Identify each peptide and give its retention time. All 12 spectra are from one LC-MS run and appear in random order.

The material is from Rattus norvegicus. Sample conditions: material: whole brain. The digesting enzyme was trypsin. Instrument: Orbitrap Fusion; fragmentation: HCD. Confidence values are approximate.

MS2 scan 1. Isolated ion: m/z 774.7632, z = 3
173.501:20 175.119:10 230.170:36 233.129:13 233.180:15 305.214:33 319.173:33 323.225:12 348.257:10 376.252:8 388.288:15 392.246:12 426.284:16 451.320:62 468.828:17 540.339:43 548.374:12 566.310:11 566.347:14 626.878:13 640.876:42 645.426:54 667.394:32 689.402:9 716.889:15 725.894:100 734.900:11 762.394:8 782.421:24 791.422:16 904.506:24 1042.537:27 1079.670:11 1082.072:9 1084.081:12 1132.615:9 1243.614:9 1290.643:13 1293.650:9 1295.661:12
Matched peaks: [(451.32, "y(1) +K(+304.21)"), (566.35, "y(2) +D"), (667.39, "y(3) +T"), (782.42, "y(4) +D"), (1042.54, "y(6) +PY"), (1243.61, "y(8) +SN"), (426.28, "b(2)++ +(+304.21)-K(+304.21)N"), (1079.67, "b(4) +ID"), (540.34, "b(4)++"), (640.88, "b(6)++ +SN"), (689.40, "b(7)++ +P"), (305.21, "cleaved tag")]
Assignment: (+304.21)-K(+304.21)NIDSNPYDTDK(+304.21)
Confidence: 0.99
Eluted at 35.2 min

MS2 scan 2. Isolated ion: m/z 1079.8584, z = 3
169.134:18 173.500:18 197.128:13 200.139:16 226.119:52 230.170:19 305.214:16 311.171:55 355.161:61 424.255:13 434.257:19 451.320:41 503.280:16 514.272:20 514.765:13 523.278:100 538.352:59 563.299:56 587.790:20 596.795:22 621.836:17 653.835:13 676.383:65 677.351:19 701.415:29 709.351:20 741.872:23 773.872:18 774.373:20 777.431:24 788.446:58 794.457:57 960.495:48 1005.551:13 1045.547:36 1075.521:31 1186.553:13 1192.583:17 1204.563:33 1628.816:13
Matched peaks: [(451.32, "y(1) +K(+304.21)"), (538.35, "y(2) +S"), (701.42, "y(3) +Y"), (788.45, "y(4) +S"), (960.50, "y(6) +GD"), (1075.52, "y(7) +D"), (1204.56, "y(8) +E"), (434.26, "b(1) +(+304.21)-E"), (563.30, "b(2) +E"), (676.38, "b(3) +I"), (777.43, "b(4) +T"), (1186.55, "y(8)-H2O"), (1045.55, "b(7)-CH4SO"), (1192.58, "b(8)-CH4SO"), (311.17, "int(PVN)"), (355.16, "int(PQE)"), (424.26, "int(PVNI)"), (305.21, "cleaved tag")]
Assignment: (+304.21)-EEITM(+15.99)QGM(+15.99)PQEPVNIEDGDSYSK(+304.21)
Confidence: 0.90
Eluted at 46.9 min

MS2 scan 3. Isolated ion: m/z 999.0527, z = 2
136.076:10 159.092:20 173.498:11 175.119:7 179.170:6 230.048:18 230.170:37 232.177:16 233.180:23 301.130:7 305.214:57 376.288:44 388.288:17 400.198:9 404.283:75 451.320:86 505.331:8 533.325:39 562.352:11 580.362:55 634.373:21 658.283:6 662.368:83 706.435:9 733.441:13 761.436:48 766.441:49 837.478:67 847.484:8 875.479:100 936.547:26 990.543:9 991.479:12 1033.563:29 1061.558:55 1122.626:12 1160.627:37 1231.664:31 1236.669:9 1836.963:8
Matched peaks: [(451.32, "y(1) +K(+304.21)"), (580.36, "y(2) +E"), (766.44, "y(3) +W"), (837.48, "y(4) +A"), (936.55, "y(5) +V"), (1122.63, "y(6) +W"), (1236.67, "y(7) +N"), (404.28, "b(1) +(+304.21)-V"), (533.33, "b(2) +E"), (662.37, "b(3) +E"), (761.44, "b(4) +V"), (875.48, "b(5) +N"), (1061.56, "b(6) +W"), (1160.63, "b(7) +V"), (1231.66, "b(8) +A"), (562.35, "y(2)-H2O"), (376.29, "a(1)"), (505.33, "a(2)"), (634.37, "a(3)"), (733.44, "a(4)"), (847.48, "a(5)"), (1033.56, "a(6)"), (990.54, "prec-NH3++"), (301.13, "int(NW)"), (400.20, "int(VNW)"), (159.09, "imm. W"), (305.21, "cleaved tag")]
Assignment: (+304.21)-VEEVNWVAWEK(+304.21)
Confidence: 0.99
Eluted at 90.1 min

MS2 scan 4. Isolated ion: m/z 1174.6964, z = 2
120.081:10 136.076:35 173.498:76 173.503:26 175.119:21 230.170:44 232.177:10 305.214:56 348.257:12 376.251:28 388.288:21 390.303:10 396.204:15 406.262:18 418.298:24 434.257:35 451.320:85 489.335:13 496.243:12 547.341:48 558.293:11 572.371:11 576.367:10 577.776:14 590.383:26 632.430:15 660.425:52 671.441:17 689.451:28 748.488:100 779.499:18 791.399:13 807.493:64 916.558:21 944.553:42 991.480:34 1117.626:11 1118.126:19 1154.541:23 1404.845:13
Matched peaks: [(451.32, "y(1) +K(+304.21)"), (748.49, "y(4) +PSL"), (1404.85, "y(10)"), (434.26, "b(1) +(+304.21)-E"), (547.34, "b(2) +L"), (660.43, "b(3) +L"), (807.49, "b(4) +F"), (944.55, "b(5) +H"), (406.26, "a(1)"), (632.43, "a(3)"), (779.50, "a(4)"), (916.56, "a(5)"), (558.29, "int(PALFE)"), (120.08, "imm. F"), (305.21, "cleaved tag")]
Assignment: (+304.21)-ELLFHPALFEVPSLK(+304.21)
Confidence: 0.99
Eluted at 95.7 min

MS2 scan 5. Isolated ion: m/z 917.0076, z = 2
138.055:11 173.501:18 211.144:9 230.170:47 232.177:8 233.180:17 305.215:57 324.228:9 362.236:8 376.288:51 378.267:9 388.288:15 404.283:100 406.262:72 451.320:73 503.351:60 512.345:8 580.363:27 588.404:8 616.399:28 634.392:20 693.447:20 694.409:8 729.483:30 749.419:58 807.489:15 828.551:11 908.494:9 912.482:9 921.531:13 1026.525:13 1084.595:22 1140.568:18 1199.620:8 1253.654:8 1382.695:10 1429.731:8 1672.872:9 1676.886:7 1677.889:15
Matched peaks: [(451.32, "y(1) +K(+304.21)"), (580.36, "y(2) +E"), (693.45, "y(3) +L"), (807.49, "y(4) +N"), (921.53, "y(5) +N"), (1084.60, "y(6) +Y"), (1199.62, "y(7) +D"), (1429.73, "y(9) +VM"), (404.28, "b(1) +(+304.21)-V"), (503.35, "b(2) +V"), (634.39, "b(3) +M"), (749.42, "b(4) +D"), (912.48, "b(5) +Y"), (1026.53, "b(6) +N"), (1140.57, "b(7) +N"), (1253.65, "b(8) +L"), (1382.70, "b(9) +E"), (376.29, "a(1)"), (908.49, "prec-NH3++"), (305.22, "cleaved tag")]
Assignment: (+304.21)-VVMDYNNLEK(+304.21)
Confidence: 0.99
Eluted at 63.4 min

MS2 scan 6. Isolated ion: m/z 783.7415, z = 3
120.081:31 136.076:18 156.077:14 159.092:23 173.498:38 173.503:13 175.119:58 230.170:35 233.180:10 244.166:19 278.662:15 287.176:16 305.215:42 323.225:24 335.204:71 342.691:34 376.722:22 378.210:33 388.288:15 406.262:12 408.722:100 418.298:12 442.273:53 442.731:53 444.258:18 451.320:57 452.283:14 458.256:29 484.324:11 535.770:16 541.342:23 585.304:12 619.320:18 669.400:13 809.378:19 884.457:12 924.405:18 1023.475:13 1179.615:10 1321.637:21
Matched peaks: [(175.12, "y(1) +R"), (809.38, "y(6)"), (924.41, "y(7) +D"), (1023.48, "y(8) +V"), (1321.64, "y(11) +GQL"), (442.27, "b(1) +(+304.21)-H"), (541.34, "b(2) +V"), (669.40, "b(3) +Q"), (335.20, "b(3)++"), (408.72, "b(4)++ +M(+15.99)"), (458.26, "b(5)++ +V"), (136.08, "imm. Y"), (305.22, "cleaved tag")]
Assignment: (+304.21)-HVQM(+15.99)VLGQLVDENYLDR
Confidence: 0.99
Eluted at 89.3 min

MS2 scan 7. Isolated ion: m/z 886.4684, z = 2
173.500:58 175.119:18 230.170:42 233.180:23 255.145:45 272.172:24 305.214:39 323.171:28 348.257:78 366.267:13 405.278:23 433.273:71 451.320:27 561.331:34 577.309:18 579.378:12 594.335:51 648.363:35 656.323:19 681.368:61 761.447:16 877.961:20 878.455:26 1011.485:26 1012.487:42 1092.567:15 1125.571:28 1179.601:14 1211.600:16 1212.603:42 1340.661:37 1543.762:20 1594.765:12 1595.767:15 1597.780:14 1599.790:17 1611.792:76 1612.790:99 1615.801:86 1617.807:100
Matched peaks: [(175.12, "y(1) +R"), (272.17, "y(2) +P"), (594.34, "y(6)"), (681.37, "y(7) +S"), (1011.49, "y(11)"), (1211.60, "y(13) +SL"), (433.27, "b(1) +(+304.21)-Q"), (561.33, "b(2) +Q"), (648.36, "b(3) +S"), (761.45, "b(4) +L"), (255.15, "y(2)-NH3"), (577.31, "y(6)-NH3"), (405.28, "a(1)"), (877.96, "prec-NH3++"), (323.17, "int(PGPA)"), (305.21, "cleaved tag"), (878.46, "prec-NH3++ M+1")]
Assignment: (+304.21)-QQSLGGSESPGPAPR
Confidence: 0.99
Eluted at 21.0 min

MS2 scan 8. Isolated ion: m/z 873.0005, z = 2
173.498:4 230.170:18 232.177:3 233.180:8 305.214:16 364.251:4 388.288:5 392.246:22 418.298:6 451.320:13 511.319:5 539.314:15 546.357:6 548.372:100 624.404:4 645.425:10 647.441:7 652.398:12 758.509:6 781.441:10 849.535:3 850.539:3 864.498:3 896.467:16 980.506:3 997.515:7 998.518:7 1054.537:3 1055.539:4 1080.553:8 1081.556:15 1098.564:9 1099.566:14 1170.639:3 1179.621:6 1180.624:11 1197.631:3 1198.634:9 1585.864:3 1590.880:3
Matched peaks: [(451.32, "y(1) +K(+304.21)"), (548.37, "y(2) +P"), (647.44, "y(3) +V"), (849.54, "y(5) +TT"), (392.25, "b(1) +(+304.21)-S"), (539.31, "b(2) +F"), (652.40, "b(3) +L"), (781.44, "b(4) +E"), (896.47, "b(5) +D"), (997.52, "b(6) +T"), (1098.56, "b(7) +T"), (1197.63, "b(8) +V"), (1080.55, "b(7)-H2O"), (1179.62, "b(8)-H2O"), (364.25, "a(1)"), (511.32, "a(2)"), (624.40, "a(3)"), (305.21, "cleaved tag"), (998.52, "b(6) M+1")]
Assignment: (+304.21)-SFLEDTTVPK(+304.21)
Confidence: 0.99
Eluted at 67.9 min

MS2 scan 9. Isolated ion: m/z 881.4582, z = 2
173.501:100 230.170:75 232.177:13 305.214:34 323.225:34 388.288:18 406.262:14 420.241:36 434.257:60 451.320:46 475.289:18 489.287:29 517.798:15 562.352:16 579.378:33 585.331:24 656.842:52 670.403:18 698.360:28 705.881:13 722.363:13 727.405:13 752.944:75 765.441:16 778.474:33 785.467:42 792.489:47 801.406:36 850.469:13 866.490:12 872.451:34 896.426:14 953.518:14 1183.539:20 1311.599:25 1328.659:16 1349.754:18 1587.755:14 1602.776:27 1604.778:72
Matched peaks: [(451.32, "y(1) +K(+304.21)"), (579.38, "y(2) +Q"), (765.44, "y(4) +GE"), (866.49, "y(5) +T"), (953.52, "y(6) +S"), (1328.66, "y(11)"), (434.26, "b(1) +(+304.21)-E"), (722.36, "b(5)"), (896.43, "b(7) +SS"), (1183.54, "b(10) +TGE"), (1311.60, "b(11) +Q"), (562.35, "y(2)-NH3"), (406.26, "a(1)"), (872.45, "prec-H2O++"), (305.21, "cleaved tag")]
Assignment: (+304.21)-EGSGSSSTGEQK(+304.21)
Confidence: 0.99
Eluted at 13.3 min

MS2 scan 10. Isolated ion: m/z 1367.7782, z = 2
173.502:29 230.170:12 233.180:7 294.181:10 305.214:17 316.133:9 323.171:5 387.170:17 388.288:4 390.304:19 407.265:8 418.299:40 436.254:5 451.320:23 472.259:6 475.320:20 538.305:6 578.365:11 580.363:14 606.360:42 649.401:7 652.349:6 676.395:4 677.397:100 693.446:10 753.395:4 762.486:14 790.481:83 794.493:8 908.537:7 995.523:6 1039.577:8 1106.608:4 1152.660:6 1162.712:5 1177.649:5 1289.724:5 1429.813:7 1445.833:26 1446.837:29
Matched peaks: [(451.32, "y(1) +K(+304.21)"), (580.36, "y(2) +E"), (693.45, "y(3) +L"), (794.49, "y(4) +T"), (908.54, "y(5) +N"), (1039.58, "y(6) +M"), (1152.66, "y(7) +I"), (1445.83, "y(10) +PPV"), (418.30, "b(1) +(+304.21)-I"), (475.32, "b(2) +G"), (606.36, "b(3) +M"), (677.40, "b(4) +A"), (790.48, "b(5) +I"), (1289.72, "b(10)"), (390.30, "a(1)"), (578.37, "a(3)"), (649.40, "a(4)"), (762.49, "a(5)"), (294.18, "int(PPV)"), (316.13, "int(PAM(+15.99))"), (387.17, "int(PAM(+15.99)A)"), (407.27, "int(IPPV)"), (538.31, "int(PPVIM)"), (652.35, "int(PPVIMN)"), (305.21, "cleaved tag"), (1446.84, "y(10) M+1")]
Assignment: (+304.21)-IGMAIPAM(+15.99)AIPPVIMNTLEK(+304.21)
Confidence: 0.99
Eluted at 99.5 min

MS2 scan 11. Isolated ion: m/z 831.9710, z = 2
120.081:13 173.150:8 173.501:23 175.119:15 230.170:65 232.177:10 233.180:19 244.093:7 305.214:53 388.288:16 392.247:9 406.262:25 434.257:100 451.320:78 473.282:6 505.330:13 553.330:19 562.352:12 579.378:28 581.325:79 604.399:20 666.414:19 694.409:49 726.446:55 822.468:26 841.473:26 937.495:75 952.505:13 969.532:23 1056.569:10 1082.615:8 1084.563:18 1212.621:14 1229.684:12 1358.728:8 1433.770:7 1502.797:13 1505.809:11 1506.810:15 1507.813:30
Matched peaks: [(451.32, "y(1) +K(+304.21)"), (579.38, "y(2) +Q"), (726.45, "y(3) +F"), (841.47, "y(4) +D"), (969.53, "y(5) +Q"), (1082.62, "y(6) +I"), (1229.68, "y(7) +F"), (434.26, "b(1) +(+304.21)-E"), (581.33, "b(2) +F"), (694.41, "b(3) +I"), (822.47, "b(4) +Q"), (937.50, "b(5) +D"), (1084.56, "b(6) +F"), (1212.62, "b(7) +Q"), (562.35, "y(2)-NH3"), (952.51, "y(5)-NH3"), (406.26, "a(1)"), (553.33, "a(2)"), (666.41, "a(3)"), (1056.57, "a(6)"), (244.09, "int(QD)"), (120.08, "imm. F"), (305.21, "cleaved tag")]
Assignment: (+304.21)-EFIQDFQK(+304.21)
Confidence: 0.99
Eluted at 70.8 min

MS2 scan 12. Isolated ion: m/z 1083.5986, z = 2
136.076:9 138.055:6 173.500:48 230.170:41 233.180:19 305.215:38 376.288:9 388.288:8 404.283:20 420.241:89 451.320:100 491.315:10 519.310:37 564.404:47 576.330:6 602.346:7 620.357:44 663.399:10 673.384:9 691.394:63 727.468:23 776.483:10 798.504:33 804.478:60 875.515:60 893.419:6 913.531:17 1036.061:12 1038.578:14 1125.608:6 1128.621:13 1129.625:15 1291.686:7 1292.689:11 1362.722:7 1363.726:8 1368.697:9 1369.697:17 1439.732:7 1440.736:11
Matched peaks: [(451.32, "y(1) +K(+304.21)"), (564.40, "y(2) +L"), (727.47, "y(3) +Y"), (798.50, "y(4) +A"), (913.53, "y(5) +D"), (1128.62, "y(7) +SQ"), (1291.69, "y(8) +Y"), (1362.72, "y(9) +A"), (420.24, "b(1) +(+304.21)-D"), (519.31, "b(2) +V"), (620.36, "b(3) +T"), (691.39, "b(4) +A"), (804.48, "b(5) +L"), (875.52, "b(6) +A"), (1038.58, "b(7) +Y"), (1125.61, "b(8) +S"), (1368.70, "b(10) +QD"), (1439.73, "b(11) +A"), (602.35, "b(3)-H2O"), (673.38, "b(4)-H2O"), (491.32, "a(2)"), (663.40, "a(4)"), (776.48, "a(5)"), (136.08, "imm. Y"), (305.22, "cleaved tag"), (1129.63, "y(7) M+1"), (1292.69, "y(8) M+1"), (1363.73, "y(9) M+1"), (1440.74, "b(11) M+1")]
Assignment: (+304.21)-DVTALAYSQDAYLK(+304.21)
Confidence: 0.99
Eluted at 78.8 min